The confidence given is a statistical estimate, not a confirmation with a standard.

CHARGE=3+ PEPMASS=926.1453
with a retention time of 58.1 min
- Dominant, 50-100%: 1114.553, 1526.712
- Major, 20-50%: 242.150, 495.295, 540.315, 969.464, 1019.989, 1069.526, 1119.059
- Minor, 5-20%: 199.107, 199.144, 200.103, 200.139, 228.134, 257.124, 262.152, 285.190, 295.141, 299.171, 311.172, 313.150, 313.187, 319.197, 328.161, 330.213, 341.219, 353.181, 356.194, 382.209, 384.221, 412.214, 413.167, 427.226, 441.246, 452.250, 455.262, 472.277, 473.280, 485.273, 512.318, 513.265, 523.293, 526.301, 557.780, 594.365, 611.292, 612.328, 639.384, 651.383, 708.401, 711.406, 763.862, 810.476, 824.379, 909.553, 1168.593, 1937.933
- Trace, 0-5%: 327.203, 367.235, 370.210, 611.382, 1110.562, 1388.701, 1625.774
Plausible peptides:
1) ALGAQVVVTPTNVPAEDPRSYYETAK, 90%
Calculated mass: 2775.4079 Da
Error: +2.2 ppm
Share of listed intensity explained: 68%
Bond coverage: 11 of 25
Protein: Cystathionine beta-synthase (MXAN_2041, Q1DAQ3)
Location: 108-133
Taxon: Myxococcus xanthus
Neutral mass: 2775.414 Da
Stretches of unproven order: A1-G3, P10-N12, P14-D17, P18-E23, T24-K26
Ions assigned: y3 at 319.197, y9 at 1114.553, y9^2+ at 557.780, y13 at 1526.712, y13^2+ at 763.862, y14 at 1625.774, y17 at 1937.933, y17^2+ at 969.464, y18^2+ at 1019.989, y19^2+ at 1069.526, y20^2+ at 1119.059, y21^2+ at 1168.593, b3 at 242.150, b4 at 313.187, b5 at 441.246, b6 at 540.315, b7 at 639.384, y2-18 at 200.139, b6-17 at 523.293, a4 at 285.190, a6 at 512.318, internal TP at 199.107, internal VV at 199.144, internal AQ at 200.103, internal QV at 228.134, internal GAQ at 257.124, internal PTN-18 at 295.141, internal AQV at 299.171, internal NVP at 311.172, internal PTN at 313.150, internal QVV at 327.203, internal GAQV at 356.194, internal LGAQ at 370.210, internal NVPA at 382.209, internal PAED at 413.167

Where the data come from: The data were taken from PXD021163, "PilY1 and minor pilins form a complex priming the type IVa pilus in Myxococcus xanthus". Source species: Myxococcus xanthus DK 1622. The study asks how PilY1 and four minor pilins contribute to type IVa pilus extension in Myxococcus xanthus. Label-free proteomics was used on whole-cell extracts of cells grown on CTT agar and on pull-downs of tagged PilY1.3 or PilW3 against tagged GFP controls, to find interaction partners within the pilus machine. Recorded for this sample: strain: DK1622 derivative. Proteolytic enzyme: trypsin. The mass spectrometer was Q Exactive.